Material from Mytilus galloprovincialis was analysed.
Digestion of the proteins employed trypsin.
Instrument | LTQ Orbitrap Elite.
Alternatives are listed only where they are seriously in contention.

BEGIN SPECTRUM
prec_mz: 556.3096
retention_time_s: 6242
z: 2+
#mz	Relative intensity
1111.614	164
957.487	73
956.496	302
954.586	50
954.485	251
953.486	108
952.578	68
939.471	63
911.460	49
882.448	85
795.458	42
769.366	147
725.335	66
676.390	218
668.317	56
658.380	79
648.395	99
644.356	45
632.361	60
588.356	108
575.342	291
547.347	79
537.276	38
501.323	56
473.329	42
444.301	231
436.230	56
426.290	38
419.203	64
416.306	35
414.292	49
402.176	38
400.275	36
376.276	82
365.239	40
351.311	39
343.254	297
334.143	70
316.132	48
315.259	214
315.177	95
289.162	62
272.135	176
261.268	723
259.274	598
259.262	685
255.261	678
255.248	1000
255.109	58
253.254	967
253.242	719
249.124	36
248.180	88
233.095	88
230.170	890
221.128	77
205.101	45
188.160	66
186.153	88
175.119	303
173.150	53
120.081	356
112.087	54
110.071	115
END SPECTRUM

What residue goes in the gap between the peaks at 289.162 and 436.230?
The two peaks differ by 147.068; this matches phenylalanine (F), residue mass 147.068.

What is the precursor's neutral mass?
1110.605 Da, from (m/z − 1.00728) × 2.

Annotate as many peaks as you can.
230.170 -> cleaved tag, 120.081 -> imm(F), 175.119 -> y1, 343.254 -> b1, 575.342 -> b3, 444.301 -> b2, 676.390 -> b4, 315.259 -> a1, 272.135 -> y2-NH3, 1111.614 -> parent, 769.366 -> y6, 648.395 -> a4, 658.380 -> b4-H2O, 547.347 -> a3, 334.143 -> TMT internal, 419.203 -> y3-NH3, 289.162 -> y2, 668.317 -> y5, 436.230 -> y3, 112.087 -> imm(R-NH3), 316.132 -> TMT-H2O internal, 537.276 -> y4, 426.290 -> b2-H2O, 416.306 -> a2

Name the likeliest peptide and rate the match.
(+229.16)-LTMTFNR
Conf.: almost certain, 99%
Other possibilities: none in contention

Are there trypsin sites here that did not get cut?
No.

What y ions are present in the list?
y1, y2, y3, y4, y5 and y6.

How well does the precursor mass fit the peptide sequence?
-1.1 ppm, based on a calculated m/z of 556.3102.